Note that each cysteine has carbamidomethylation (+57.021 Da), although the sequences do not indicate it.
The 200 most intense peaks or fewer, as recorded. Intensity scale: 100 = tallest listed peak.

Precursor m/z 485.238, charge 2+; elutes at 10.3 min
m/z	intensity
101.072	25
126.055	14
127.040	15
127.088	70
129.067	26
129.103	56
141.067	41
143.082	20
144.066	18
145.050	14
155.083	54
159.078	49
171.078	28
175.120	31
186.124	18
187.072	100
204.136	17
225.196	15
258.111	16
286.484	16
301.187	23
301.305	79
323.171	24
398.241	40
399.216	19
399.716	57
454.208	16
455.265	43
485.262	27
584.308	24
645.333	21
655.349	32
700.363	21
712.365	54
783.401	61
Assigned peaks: 204.136 y2 +GK | 301.187 y3 +P | 398.241 y4 +P | 455.265 y5 +G | 584.308 y6 +E | 655.349 y7 +A | 712.365 y8 +G | 783.401 y9 +A | 187.072 b2 +GE | 258.111 b3 +A | 129.103 y1-18 | 186.124 y2-18 | 159.078 a2
Proposed peptide: GEAGAEGPPGK - almost certain, 99%
Calculated monoisotopic mass: 968.4563 Da
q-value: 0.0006
Measured neutral mass: 968.461 Da

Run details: Biological source: Homo sapiens. Protease for the digest: trypsin. Measured on Q Exactive HF-X (HCD).